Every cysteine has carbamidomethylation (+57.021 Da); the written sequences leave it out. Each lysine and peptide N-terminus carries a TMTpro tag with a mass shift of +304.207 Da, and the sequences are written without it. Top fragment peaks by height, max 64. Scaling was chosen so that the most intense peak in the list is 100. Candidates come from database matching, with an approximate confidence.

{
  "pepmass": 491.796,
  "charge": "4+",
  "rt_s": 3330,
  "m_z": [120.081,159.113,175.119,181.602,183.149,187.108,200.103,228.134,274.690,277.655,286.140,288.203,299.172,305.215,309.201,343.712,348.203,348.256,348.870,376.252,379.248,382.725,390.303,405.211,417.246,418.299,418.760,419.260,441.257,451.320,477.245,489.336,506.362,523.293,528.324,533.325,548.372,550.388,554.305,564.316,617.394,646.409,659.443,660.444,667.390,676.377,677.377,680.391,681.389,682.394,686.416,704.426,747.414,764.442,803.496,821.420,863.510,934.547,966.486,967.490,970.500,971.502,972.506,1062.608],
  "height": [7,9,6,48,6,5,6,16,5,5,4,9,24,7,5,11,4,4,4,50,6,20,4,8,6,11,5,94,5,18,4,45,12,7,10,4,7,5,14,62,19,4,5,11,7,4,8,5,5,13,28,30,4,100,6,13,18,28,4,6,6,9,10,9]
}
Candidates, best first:
- ALQSVVQAVPLHELR | 99%
Modifications: only the fixed ones
Elemental formula: C82[13C]7H151N23[15N]2O24
Monoisotopic mass: 1963.1539 Da
Share of listed intensity explained: 52%
Cleavages seen: 14 of 14
Protein match: 26S proteasome non-ATPase regulatory subunit 5 (Psmd5, Q8BJY1)
Protein's organism: Mus musculus
Precursor neutral mass: 1963.155 Da
Residues the ladder does not order: none
Ion assignments:
175.119 y1
288.203 y2
417.246 y3
554.305 y4
277.655 y4^2
667.390 y5
764.442 y6
382.725 y6^2
863.510 y7
934.547 y8
1062.608 y9
376.252 b1
489.336 b2
617.394 b3
704.426 b4
803.496 b5
747.414 y6-17
523.293 y9-17^2
686.416 b4-18
348.256 a1
159.113 internal SV-28
187.108 internal SV
200.103 internal QA
228.134 internal VQ
299.172 internal VQA
348.203 internal PLH
477.245 internal PLHE
305.215 intact tag

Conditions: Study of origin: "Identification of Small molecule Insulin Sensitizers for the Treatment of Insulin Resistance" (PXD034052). This sample is of Mus musculus origin. Sample conditions: multiplex: pooled TMTpro-16plex channels of mixed experimental conditions. Digestion of the proteins employed trypsin. Fragmentation was carried out by HCD, with Orbitrap Eclipse as the instrument.